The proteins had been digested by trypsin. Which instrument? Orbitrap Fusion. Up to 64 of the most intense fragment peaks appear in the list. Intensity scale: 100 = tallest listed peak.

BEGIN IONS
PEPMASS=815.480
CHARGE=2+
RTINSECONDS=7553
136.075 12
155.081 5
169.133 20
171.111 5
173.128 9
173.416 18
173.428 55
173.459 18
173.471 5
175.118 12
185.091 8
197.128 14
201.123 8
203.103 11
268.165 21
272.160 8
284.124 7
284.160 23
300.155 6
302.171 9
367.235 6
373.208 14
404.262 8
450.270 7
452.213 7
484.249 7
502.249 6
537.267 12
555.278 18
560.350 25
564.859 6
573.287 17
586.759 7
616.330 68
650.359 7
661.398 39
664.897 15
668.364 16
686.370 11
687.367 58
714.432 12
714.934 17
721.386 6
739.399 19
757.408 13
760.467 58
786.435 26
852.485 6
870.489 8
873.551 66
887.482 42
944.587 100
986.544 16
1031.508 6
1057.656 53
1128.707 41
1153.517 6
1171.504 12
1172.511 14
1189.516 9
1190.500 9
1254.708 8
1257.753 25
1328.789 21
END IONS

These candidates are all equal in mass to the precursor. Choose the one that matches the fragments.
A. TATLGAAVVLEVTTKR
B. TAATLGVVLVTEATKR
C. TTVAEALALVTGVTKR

The peptide is TTVAEALALVTGVTKR (C). Matches (b and y ions) = 2 for A, 2 for B and 21 for C.

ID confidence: confident
Fragment matches: int(VA) at 171.11, int(TV-CO) at 173.13, y1 at 175.12, b2-H2O at 185.09, int(TV) at 201.12, b2 at 203.10, int(TVA) at 272.16, b3-H2O at 284.16, int(VAE) at 300.16, b3 at 302.17, b4 at 373.21, y3 at 404.26, b5 at 502.25, b6-H2O at 555.28, y5 at 560.35, y11^2 at 564.86, b6 at 573.29, y6 at 661.40, y13^2 at 664.90, b7-H2O at 668.36, b7 at 686.37, y14^2 at 714.43, y14^2 13C at 714.93, b8-H2O at 739.40, b8 at 757.41, y7 at 760.47, b9-H2O at 852.49, b9 at 870.49, y8 at 873.55, y9 at 944.59, y11 at 1128.71, y12 at 1257.75, y13 at 1328.79